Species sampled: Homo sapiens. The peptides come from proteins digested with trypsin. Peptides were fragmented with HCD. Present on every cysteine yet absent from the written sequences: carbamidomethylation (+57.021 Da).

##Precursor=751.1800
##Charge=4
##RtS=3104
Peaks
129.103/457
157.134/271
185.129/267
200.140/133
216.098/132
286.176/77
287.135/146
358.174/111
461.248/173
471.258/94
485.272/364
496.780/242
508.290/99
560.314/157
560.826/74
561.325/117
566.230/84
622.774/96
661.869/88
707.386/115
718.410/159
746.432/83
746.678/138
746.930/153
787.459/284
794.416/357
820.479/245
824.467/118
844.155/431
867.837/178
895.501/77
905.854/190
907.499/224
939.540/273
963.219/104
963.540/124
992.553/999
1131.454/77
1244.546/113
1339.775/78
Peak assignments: y5 (485.27) | y9 (824.47) | y10 (895.50) | y11 (992.55) | y11^2 (496.78) | y12^2 (560.83) | y14^2 (661.87) | y15^2 (718.41) | y23^3 (787.46) | y24^3 (820.48) | y25^3 (844.16) | y26^3 (867.84) | y27^3 (905.85) | y28^3 (939.54) | y29^3 (963.22) | b2 (185.13) | b3 (286.18) | b5 (471.26) | y1-18 (129.10) | a2 (157.13) | precursor-18^4 (746.43) | precursor-17^4 (746.68) | int. AK (200.14) | int. TN (216.10) | int. ATN (287.14) | int. ATNA (358.17) | int. PAGGPK (508.29) | y12^2 iso1 (561.33) | precursor-17^4 iso1 (746.93)
Sequence: LATNAAVTVLRVDQIIMAKPAGGPKPPSGK selected as M+1
Conf.: likely, 65%
Alternative assignments: LATNAAVTVLRVDQ[Deamidated]IIMAKPAGGPKPPSGK, unlikely, 20%
The extra dalton could be deamidation or an isotope peak.
Protein match: T-complex protein 1 subunit theta (CCT8, P50990) | Location: 510-539 | Taxon: Homo sapiens | Precursor neutral mass: 3000.691 Da (M+1 peak)